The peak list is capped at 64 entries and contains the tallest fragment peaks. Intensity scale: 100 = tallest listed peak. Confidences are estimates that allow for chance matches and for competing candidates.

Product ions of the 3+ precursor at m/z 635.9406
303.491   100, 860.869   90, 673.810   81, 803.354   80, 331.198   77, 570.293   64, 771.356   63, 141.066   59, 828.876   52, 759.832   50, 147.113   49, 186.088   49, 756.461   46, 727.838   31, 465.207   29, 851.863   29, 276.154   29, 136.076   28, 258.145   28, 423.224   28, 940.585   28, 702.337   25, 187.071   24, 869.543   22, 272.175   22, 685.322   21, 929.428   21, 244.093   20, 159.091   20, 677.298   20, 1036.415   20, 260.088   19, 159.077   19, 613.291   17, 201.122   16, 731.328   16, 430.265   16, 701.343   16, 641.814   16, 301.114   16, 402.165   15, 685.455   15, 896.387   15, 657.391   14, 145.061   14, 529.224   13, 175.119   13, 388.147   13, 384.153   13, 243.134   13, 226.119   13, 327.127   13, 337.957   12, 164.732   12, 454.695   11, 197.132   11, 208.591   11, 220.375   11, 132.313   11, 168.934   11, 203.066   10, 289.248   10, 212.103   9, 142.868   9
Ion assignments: 147.113: y1 +K, 276.154: y2 +E, 423.224: y3 +F, 570.293: y4 +F, 685.322: y5 +D, 465.207: y7 2+ +PM[Oxidation], 673.810: y10 2+ +FRN, 731.328: y11 2+ +D, 759.832: y12 2+ +G, 803.354: y13 2+ +S, 860.869: y14 2+ +D, 896.387: y15 2+ +A, 186.088: b3 +GGA, 301.114: b4 +D, 388.147: b5 +S, 258.145: y2-H2O, 641.814: y10-CH4SO 2+, 727.838: y12-CH4SO 2+, 771.356: y13-CH4SO 2+, 851.863: y14-H2O 2+, 529.224: b11-NH3 2+, 145.061: internal SG, 159.077: internal AD-CO, 187.071: internal AD, 203.066: internal DS, 212.103: internal NP, 244.093: internal GAD, 260.088: internal DSG
First choice: GGADSGDFRNPM[Oxidation]DFFEK, 99%
Chemical formula: C82H116N22O29S
Calculated mass: 1904.7999 Da
Mass error: +0.0 ppm
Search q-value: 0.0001
From protein: DnaJ-like-2, isoform A (Droj2, Q9VFV9)
Residues: 75-91
Neutral mass: 1904.800 Da
Order not fixed by the main ion series: F8-N10, P11-M12

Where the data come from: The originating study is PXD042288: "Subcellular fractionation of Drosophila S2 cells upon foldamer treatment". The sample comes from Drosophila melanogaster. Cells were separated with a subcellular protein fractionation kit with an adapted MNase step, then digested by iST with SP3. Peptides were run on nanoLC C18 with a 50-min gradient and DDA on a Q Exactive HF or Orbitrap Exploris 480. Peptides were generated by digestion with trypsin. The instrument was Q Exactive HF, and the fragmentation method was HCD.